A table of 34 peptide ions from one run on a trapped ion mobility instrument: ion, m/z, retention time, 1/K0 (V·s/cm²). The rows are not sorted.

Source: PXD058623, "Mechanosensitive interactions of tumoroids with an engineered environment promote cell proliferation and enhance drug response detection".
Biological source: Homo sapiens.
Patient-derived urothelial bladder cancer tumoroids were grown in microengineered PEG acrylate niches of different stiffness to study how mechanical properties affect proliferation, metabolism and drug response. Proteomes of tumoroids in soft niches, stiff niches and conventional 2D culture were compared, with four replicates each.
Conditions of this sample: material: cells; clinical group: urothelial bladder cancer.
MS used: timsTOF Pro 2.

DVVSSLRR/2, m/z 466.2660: 10.1 min, 1/K0 0.798
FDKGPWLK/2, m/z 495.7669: 18.1 min, 1/K0 0.813
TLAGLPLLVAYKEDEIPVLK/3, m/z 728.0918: 40.5 min, 1/K0 0.894
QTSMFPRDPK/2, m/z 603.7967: 9.7 min, 1/K0 0.886
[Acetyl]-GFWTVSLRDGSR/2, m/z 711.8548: 23.9 min, 1/K0 0.956
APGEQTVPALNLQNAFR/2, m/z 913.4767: 33.1 min, 1/K0 1.074
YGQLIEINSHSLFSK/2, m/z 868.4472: 30.0 min, 1/K0 1.115
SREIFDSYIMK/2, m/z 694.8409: 24.2 min, 1/K0 0.947
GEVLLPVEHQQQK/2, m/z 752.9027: 15.3 min, 1/K0 1.021
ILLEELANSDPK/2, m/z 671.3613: 29.2 min, 1/K0 0.958
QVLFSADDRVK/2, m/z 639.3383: 15.8 min, 1/K0 0.936
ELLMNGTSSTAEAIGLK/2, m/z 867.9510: 29.7 min, 1/K0 1.056
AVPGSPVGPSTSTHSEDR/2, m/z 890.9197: 7.9 min, 1/K0 1.051
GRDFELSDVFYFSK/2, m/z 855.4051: 35.6 min, 1/K0 1.064
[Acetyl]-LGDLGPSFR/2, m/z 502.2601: 21.6 min, 1/K0 0.801
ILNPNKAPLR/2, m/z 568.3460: 9.3 min, 1/K0 0.852
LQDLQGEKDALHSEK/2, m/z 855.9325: 8.5 min, 1/K0 1.093
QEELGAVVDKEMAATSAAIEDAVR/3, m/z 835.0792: 40.6 min, 1/K0 1.059
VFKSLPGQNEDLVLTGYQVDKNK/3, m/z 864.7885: 24.3 min, 1/K0 1.066
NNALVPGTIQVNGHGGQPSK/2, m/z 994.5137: 16.8 min, 1/K0 1.200
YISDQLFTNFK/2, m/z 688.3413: 32.8 min, 1/K0 0.958
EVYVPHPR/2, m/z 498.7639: 9.0 min, 1/K0 0.804
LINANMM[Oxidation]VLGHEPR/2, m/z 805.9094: 21.0 min, 1/K0 1.088
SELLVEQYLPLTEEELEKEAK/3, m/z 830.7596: 38.0 min, 1/K0 1.030
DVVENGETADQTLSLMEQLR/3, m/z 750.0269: 37.1 min, 1/K0 0.987
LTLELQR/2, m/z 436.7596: 21.7 min, 1/K0 0.782
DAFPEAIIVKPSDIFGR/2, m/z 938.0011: 38.0 min, 1/K0 1.108
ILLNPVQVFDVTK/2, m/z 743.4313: 39.3 min, 1/K0 0.980
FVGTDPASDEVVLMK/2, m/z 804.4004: 28.6 min, 1/K0 1.013
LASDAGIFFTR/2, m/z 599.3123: 30.2 min, 1/K0 0.868
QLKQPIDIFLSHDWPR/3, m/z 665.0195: 34.0 min, 1/K0 0.917
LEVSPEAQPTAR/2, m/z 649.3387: 11.2 min, 1/K0 0.889
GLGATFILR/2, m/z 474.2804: 30.4 min, 1/K0 0.798
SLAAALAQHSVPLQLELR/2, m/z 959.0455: 34.1 min, 1/K0 1.200